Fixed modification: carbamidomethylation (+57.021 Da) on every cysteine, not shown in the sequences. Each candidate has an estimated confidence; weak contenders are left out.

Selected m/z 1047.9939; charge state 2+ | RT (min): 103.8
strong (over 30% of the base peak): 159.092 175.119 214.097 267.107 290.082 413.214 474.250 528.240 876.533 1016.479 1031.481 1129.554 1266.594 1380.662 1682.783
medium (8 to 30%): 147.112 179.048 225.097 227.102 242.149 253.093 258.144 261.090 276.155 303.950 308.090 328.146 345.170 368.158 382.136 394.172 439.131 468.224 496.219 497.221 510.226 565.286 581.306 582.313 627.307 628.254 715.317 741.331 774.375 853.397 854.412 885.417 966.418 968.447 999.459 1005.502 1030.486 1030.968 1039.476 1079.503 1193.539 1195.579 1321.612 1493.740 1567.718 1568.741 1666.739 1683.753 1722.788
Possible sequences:
#1 WWDNLNHLNQFVDHEK (99%)
Chemical formula: C96H131N27O27
Bond coverage: 12 of 15
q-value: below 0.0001
From protein: Isopentenyl-diphosphate Delta-isomerase 1 (IDI1, Q13907)
Location: 208-223
Species: Homo sapiens
Measured neutral mass: 2093.973 Da
Residues whose order the peaks leave open: D3-N4, N6-H7
Fragment assignments: 147.112 -> y_1, 159.092 -> imm(W), 225.097 -> internal DH-CO, 253.093 -> internal DH, 258.144 -> y_2-H2O, 267.107 -> internal HE, 276.155 -> y_2, 345.170 -> a_2, 382.136 -> internal DHE, 413.214 -> y_3, 510.226 -> y_4-H2O, 528.240 -> y_4, 565.286 -> y_9++, 627.307 -> y_5, 715.317 -> b_5, 774.375 -> y_6, 853.397 -> y_14-NH3++, 885.417 -> y_7-NH3, 966.418 -> b_7, 999.459 -> y_8-NH3, 1016.479 -> y_8, 1039.476 -> precursor-NH3++, 1079.503 -> b_8, 1129.554 -> y_9, 1193.539 -> b_9, 1321.612 -> b_10, 1380.662 -> y_11, 1493.740 -> y_12, 1567.718 -> b_12, 1682.783 -> b_13, 1722.788 -> y_14

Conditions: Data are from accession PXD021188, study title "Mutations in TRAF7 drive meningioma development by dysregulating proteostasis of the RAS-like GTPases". The sample comes from Homo sapiens. The sample: material: primary meningeal cells; extract: tryptic digest, total proteome. The protease here was trypsin. Run on Q Exactive HF.